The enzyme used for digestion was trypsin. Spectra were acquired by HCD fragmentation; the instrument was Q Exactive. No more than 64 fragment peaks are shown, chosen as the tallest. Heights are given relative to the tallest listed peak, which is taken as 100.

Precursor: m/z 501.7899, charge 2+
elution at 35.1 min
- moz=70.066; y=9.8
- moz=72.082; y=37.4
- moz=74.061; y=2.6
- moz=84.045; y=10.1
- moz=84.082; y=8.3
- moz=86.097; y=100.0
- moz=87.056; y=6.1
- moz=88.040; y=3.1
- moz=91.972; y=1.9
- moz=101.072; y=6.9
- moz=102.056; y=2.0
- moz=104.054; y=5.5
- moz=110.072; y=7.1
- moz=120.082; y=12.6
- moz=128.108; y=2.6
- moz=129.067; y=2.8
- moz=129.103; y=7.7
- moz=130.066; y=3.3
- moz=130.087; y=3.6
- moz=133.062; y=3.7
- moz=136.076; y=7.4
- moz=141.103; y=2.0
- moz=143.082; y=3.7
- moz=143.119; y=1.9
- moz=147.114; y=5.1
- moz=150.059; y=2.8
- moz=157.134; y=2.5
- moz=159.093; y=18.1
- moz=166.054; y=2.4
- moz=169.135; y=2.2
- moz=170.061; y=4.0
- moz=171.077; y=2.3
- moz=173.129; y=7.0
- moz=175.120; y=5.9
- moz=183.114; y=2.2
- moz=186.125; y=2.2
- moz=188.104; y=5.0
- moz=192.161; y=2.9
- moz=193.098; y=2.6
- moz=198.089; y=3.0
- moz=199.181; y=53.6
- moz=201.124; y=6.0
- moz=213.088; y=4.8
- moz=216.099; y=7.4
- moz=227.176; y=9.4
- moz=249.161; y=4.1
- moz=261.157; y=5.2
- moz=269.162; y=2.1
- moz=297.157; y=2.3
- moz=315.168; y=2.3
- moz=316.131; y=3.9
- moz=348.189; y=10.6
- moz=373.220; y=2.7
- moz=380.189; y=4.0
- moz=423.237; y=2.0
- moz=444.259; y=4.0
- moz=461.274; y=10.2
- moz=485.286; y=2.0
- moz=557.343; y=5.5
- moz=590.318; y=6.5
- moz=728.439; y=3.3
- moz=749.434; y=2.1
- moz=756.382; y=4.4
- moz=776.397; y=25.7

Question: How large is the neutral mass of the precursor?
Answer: 1001.565 Da, from (m/z − 1.00728) × 2.

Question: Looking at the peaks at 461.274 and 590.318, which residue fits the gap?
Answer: The interval measures 129.044 and matches glutamate (E), residue mass 129.043.

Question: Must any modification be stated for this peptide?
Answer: Modifications to report: none.

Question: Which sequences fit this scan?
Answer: LIWEISGGK (99%)

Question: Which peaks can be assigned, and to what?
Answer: y1 147.114, y3 261.157, y4 348.189, y5 461.274, y6 590.318, y7 776.397, b2 227.176, y1-H2O 129.103, y1-NH3 130.087, y2-H2O 186.125, y7-NH3++ 380.189, a2 199.181, int. IS-CO 173.129, int. IS-H2O 183.114, int. IS 201.124, int. ISGG 315.168, int. WE 316.131, immonium E-H2O 84.045, immonium K-NH3 84.082, immonium L/I 86.097, immonium E 102.056, immonium W 159.093

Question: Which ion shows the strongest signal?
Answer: The ion at m/z 86.097 is immonium L/I, corresponding to the immonium ion of leucine or isoleucine.

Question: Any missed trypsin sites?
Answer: None were missed.